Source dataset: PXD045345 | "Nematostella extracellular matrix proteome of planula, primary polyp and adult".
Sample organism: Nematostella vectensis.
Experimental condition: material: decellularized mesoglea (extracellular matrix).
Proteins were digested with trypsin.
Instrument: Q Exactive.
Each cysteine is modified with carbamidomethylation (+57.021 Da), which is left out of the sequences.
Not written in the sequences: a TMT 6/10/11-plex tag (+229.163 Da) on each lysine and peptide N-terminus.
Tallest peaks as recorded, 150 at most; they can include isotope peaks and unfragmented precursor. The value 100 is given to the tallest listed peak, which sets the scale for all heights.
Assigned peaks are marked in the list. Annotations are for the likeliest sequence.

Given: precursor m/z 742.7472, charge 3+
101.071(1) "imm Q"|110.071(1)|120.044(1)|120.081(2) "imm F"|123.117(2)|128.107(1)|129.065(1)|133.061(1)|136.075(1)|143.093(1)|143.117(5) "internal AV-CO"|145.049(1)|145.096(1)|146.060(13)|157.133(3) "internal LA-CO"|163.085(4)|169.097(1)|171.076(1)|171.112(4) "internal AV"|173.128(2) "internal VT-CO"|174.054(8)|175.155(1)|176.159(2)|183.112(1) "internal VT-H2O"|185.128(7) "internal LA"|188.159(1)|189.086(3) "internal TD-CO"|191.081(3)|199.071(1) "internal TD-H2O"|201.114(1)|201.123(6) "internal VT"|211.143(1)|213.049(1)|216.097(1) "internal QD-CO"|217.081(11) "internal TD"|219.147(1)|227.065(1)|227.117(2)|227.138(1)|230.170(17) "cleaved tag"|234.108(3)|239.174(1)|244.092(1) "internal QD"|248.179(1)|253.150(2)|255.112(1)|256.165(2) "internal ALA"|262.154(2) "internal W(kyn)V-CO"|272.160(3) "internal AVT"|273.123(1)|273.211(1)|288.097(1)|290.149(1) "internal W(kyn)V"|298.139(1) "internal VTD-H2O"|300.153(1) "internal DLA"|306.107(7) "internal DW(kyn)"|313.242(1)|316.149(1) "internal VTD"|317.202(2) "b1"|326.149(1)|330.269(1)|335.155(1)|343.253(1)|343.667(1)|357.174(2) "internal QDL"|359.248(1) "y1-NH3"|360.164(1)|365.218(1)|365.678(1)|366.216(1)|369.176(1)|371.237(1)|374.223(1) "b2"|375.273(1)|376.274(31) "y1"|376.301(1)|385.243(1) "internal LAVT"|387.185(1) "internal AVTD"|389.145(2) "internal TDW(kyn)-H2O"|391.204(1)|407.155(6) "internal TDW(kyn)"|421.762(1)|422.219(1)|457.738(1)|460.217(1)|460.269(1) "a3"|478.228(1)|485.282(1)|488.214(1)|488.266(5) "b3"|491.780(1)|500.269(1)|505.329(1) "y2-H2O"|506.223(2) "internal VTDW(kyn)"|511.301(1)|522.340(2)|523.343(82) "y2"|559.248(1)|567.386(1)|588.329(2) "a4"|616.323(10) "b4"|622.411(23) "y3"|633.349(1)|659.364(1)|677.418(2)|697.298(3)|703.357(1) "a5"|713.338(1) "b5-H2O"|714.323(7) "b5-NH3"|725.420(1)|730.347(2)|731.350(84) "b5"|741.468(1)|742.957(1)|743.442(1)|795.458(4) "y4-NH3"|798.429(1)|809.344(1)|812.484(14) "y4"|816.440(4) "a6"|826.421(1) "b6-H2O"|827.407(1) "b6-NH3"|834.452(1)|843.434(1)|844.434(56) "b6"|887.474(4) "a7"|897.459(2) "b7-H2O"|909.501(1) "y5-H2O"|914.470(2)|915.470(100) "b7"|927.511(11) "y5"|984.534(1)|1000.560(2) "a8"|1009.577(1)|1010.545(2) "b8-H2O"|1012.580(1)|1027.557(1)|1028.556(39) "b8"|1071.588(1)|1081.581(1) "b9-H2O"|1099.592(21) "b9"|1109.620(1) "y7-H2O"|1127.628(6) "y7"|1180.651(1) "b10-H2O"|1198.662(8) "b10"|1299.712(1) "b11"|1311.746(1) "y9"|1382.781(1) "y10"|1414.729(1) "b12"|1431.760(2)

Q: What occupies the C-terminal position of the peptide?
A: Lysine, i.e. K.

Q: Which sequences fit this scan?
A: SGNQDLALAVTDW(kyn)VFK, fairly high